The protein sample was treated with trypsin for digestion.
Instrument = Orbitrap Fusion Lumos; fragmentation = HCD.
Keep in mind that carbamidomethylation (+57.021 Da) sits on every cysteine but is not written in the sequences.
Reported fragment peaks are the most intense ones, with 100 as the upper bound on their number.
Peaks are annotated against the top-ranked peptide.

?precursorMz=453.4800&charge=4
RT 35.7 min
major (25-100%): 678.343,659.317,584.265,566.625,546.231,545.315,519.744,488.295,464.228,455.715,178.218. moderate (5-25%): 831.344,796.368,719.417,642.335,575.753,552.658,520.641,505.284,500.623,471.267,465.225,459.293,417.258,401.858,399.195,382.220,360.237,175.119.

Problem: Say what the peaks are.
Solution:
175.119 y1 +R
417.258 y2 +K(gg)
545.315 y3 +Q
546.231 b4
659.317 b5 +L
796.368 b6 +H
455.715 b7++ +N
519.744 b8++ +Q
584.265 b9++ +E
575.753 b9-NH3++

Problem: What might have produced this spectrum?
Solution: RMEELHNQEVQK(gg)R
Probability: 0.99
Lower-ranked matches: -

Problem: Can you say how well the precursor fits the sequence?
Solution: Compared with the calculated m/z (453.4799), the error amounts to +0.3 ppm.

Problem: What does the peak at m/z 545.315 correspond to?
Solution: The signal at m/z 545.315 is annotated y3: the last 3 residues (QKR), charge 1+.

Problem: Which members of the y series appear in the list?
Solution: y1, y2 and y3.